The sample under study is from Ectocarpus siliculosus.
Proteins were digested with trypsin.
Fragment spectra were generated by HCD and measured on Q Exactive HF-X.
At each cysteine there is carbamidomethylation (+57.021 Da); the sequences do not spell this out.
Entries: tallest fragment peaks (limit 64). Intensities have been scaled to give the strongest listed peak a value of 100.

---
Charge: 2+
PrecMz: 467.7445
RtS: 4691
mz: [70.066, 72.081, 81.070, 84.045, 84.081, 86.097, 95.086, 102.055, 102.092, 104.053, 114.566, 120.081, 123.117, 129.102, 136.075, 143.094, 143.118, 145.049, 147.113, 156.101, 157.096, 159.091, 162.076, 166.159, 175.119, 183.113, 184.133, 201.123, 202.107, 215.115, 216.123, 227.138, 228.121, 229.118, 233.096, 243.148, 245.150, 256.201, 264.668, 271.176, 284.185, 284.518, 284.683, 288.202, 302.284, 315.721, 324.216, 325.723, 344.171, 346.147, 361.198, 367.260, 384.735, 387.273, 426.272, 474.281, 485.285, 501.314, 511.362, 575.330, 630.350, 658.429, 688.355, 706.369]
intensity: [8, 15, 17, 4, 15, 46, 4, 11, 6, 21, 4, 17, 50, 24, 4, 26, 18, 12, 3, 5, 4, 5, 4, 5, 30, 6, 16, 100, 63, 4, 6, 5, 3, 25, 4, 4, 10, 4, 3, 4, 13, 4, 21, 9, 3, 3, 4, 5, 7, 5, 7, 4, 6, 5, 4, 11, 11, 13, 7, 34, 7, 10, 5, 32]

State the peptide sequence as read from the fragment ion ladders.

The precursor has m/z 467.7445 and charge 2+, which gives a neutral mass of 933.474 Da.

Reading from the C-terminal end, the y series starts at water plus a proton (19.018):
y1 175.119: +156.101 = R
y2 361.198: +186.079 = W
y3 474.281: +113.083 = L/I
y4 575.330: +101.049 = T
y5 706.369: +131.039 = M
Taking the last y ion from MH+ leaves 228.11 = maybe D + L/I, or E + V, or M + P; order not shown

So far the sequence reads [gap 228.11]MTLWR, with masses in place of the unread parts. I and L are not distinguished.

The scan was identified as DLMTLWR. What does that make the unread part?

DL weighs 228.111, for the gap of 228.11.
Whole peptide: calculated 933.474 Da, measured 933.474.

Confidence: very strong
Interpreted peaks:
| m/z | ion |
|---|---|
| 86.097 | imm. L/I |
| 104.053 | imm. M |
| 159.091 | imm. W |
| 175.119 | y1 |
| 201.123 | a2 |
| 229.118 | b2 |
| 344.171 | y2-NH3 |
| 361.198 | y2 |
| 474.281 | y3 |
| 575.330 | y4 |
| 688.355 | y5-H2O |
| 706.369 | y5 |